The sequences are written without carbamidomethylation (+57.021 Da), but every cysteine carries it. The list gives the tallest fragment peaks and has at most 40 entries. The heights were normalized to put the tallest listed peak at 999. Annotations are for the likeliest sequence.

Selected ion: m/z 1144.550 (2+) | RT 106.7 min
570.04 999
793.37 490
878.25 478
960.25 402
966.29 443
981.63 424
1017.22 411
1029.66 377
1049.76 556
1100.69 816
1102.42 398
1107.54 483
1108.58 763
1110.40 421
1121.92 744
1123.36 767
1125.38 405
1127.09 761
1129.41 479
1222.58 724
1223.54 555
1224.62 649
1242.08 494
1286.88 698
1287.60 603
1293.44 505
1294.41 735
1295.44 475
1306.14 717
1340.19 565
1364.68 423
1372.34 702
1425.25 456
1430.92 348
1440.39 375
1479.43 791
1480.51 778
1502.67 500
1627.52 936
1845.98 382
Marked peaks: y8 960.25; y9 1107.54; y10 1222.58; y11 1293.44; y12 1364.68; y13 1479.43; y10 13C 1223.54; y13 13C 1480.51
Likeliest peptide: LSNEFAFDAADFLETEVIEK
Assignment confidence: highly likely, 90%
Modified residues: none
Elemental formula: C104H154N22O36
Calculated mass: 2287.0896 Da
Matched intensity: 20%
Cleavages seen: 6 of 19
From protein: Uncharacterized protein (PIBRA_LOCUS6750, A0A9P0TKH0)
Position in protein: 63-82
Neutral mass: 2287.085 Da

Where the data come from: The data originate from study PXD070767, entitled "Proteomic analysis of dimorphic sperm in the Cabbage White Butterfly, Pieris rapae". The sample is from Pieris rapae rapae. Recorded for this sample: health: wild-caught adult male. enzyme=trypsin. Instrument used: Orbitrap Fusion Lumos. Fragmentation used: CID. MS2 resolution: low (0.5 m/z tolerance).